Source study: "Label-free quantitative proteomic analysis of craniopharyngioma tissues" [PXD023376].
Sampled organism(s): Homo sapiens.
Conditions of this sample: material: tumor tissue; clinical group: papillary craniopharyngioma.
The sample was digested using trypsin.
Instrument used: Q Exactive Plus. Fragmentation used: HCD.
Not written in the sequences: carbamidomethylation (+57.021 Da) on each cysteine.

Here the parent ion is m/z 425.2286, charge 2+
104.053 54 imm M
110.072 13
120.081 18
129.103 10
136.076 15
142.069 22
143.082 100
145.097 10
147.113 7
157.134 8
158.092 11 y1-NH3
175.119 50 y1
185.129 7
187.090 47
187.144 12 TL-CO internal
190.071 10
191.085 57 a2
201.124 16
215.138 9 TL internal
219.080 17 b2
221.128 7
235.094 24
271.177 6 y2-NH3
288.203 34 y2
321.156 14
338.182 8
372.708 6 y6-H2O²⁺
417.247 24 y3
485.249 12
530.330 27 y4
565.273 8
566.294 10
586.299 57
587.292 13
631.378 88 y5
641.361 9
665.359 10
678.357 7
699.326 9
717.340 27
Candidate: SMTLEIR [99%]
Cleavages seen: 5 of 6; Protein match: Succinate dehydrogenase [ubiquinone] flavoprotein subunit, mitochondrial (SDHA, P31040); Residues: 346-352; Species: Homo sapiens